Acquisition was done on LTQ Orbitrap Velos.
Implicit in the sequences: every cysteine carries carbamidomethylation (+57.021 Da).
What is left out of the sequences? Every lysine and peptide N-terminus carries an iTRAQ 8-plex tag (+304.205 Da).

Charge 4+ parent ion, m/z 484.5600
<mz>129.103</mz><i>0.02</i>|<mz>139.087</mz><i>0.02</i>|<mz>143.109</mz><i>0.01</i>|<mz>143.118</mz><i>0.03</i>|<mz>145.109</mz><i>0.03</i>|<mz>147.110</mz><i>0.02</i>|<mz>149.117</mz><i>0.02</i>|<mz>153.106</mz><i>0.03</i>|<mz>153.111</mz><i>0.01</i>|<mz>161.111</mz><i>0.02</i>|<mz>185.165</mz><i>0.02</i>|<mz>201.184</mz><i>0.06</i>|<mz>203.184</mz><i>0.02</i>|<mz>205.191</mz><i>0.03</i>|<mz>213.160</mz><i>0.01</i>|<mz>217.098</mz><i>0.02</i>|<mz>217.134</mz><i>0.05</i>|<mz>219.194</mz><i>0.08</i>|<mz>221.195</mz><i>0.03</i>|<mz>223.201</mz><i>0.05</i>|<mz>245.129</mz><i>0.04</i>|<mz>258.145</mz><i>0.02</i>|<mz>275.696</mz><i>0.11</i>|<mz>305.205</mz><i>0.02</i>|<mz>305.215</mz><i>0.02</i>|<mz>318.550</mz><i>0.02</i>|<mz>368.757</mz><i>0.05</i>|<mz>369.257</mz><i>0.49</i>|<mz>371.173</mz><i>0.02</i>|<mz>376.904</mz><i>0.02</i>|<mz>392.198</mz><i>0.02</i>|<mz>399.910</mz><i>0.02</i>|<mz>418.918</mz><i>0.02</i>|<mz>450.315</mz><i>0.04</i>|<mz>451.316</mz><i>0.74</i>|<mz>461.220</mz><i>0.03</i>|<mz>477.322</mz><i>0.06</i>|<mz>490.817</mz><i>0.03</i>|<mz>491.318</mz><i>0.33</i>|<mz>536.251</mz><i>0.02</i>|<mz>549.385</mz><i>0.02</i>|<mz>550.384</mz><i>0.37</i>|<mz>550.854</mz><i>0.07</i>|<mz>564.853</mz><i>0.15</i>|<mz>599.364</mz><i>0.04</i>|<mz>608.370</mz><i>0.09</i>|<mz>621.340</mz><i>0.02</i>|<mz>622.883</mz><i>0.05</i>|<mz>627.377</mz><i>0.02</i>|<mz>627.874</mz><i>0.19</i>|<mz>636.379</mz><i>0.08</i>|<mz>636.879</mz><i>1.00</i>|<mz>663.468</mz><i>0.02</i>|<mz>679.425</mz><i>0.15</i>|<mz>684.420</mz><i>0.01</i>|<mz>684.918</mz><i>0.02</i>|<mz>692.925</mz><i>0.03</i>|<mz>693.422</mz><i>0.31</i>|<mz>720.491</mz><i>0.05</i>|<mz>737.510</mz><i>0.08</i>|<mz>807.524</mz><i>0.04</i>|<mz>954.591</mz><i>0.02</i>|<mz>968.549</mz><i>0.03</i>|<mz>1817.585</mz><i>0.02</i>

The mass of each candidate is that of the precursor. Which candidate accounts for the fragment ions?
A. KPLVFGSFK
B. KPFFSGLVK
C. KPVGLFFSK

The answer is KPFFSGLVK, option B.

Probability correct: 0.99
Interpreted peaks:
mz,ion
451.32,y1
550.38,y2
275.70,y2++
663.47,y3
720.49,y4
807.52,y5
954.59,y6
737.51,b1
369.26,b1++
491.32,b3++
564.85,b4++
608.37,b5++
636.88,b6++
693.42,b7++
599.36,b5-H2O++
627.87,b6-H2O++
684.42,b7-H2O++
185.17,LV-CO internal
213.16,LV internal
217.13,PF-CO internal
245.13,PF internal
258.15,SGL internal
392.20,PFF internal
536.25,PFFSG internal
305.22,intact tag
684.92,b7-H2O++ M+1